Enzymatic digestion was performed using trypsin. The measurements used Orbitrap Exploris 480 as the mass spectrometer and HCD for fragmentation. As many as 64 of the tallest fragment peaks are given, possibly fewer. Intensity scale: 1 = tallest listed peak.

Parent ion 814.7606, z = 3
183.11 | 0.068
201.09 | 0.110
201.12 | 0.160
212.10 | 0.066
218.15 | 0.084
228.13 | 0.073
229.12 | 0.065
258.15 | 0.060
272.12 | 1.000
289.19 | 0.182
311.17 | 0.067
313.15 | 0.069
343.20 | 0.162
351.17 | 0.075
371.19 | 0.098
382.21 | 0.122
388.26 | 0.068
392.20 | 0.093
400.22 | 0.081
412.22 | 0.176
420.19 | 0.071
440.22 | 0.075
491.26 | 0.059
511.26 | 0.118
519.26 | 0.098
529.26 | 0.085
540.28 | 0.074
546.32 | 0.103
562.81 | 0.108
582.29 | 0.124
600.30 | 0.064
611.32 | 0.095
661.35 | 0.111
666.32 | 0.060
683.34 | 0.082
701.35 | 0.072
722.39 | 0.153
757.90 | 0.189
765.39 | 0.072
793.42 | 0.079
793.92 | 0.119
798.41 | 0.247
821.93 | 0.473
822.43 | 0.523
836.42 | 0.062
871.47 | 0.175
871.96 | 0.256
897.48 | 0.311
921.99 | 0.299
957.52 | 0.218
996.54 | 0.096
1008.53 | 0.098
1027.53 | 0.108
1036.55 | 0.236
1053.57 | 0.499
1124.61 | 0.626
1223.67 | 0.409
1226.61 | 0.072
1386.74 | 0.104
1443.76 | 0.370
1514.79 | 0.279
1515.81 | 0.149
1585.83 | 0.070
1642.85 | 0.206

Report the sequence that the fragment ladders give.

Precursor m/z = 814.7606, charge = 3+, neutral mass = 2441.260 Da.

In the y series, reading runs from the C-terminus and begins at water plus a proton (19.018):
y2 218.15: +199.13 = maybe A + K; order not shown
y3 289.19: +71.04 = A
y4 388.26: +99.07 = V
y6 546.32: +158.06 = maybe A + S, or G + T; order not shown
y7 661.35: +115.03 = D
y8 798.41: +137.06 = H
y9 897.48: +99.07 = V
y10 996.54: +99.06 = V
y11 1053.57: +57.03 = G
y12 1124.61: +71.04 = A
y13 1223.67: +99.06 = V
y14 1386.74: +163.07 = Y
y15 1443.76: +57.02 = G
y16 1514.79: +71.03 = A
y17 1585.83: +71.04 = A
y18 1642.85: +57.02 = G
From the last y ion to the intact peptide (MH+): 799.42 = a gap that this step does not resolve

b ions in order from the N-terminus, measured from a proton (1.007):
b? 272.12: +271.11 = maybe D + R; order not shown
b? 371.19: +99.07 = V
b? 529.26: +158.07 = maybe A + S, or G + T; order not shown
b? 600.30: +71.04 = A
b? 701.35: +101.05 = T

Given the precursor mass, the b ion at 701.35 and the y ion at 1642.85 break bonds that are 99.07 apart: V

These steps get as far as <271.11>V<158.07>ATVGAAGYVAGVVHD<158.06>VA<199.13>, leaving the gaps open.

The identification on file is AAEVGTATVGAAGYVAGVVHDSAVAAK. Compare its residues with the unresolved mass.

271.11 = AAE (calculated 271.117)
158.07 = GT (calculated 158.069)
158.06 = SA (calculated 158.069)
199.13 = AK (calculated 199.132)
Calculated mass 2441.255 Da; observed 2441.260 Da.

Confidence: 99%
Matched peaks: 272.12 b3 | 1124.61 y12 | 822.43 y18^2+i | 1053.57 y11 | 821.93 y18^2 | 1223.67 y13 | 1443.76 y15 | 897.48 y9 | 921.99 y20^2 | 1514.79 y16 | 871.96 y19^2+i | 798.41 y8 | 1036.55 y23^2 | 957.52 y21^2 | 1642.85 y18 | 757.90 y16^2 | 289.19 y3 | 871.47 y19^2 | 343.20 a4 | 201.12 y2-NH3 | 722.39 y15^2 | 582.29 b7-H2O | 793.92 y17^2+i | 511.26 b6-H2O | 661.35 y7 | 201.09 int AE | 562.81 y12^2 | 1027.53 y23-H2O^2 | 1386.74 y14 | 546.32 y6 | 371.19 b4 | 996.54 y10 | 529.26 b6 | 218.15 y2 | 683.34 b8-H2O | 793.42 y17^2 | 228.13 int VGA | 701.35 b8 | 1585.83 y17 | 388.26 y4 | 229.12 int EV | 600.30 b7 | 258.15 int VGT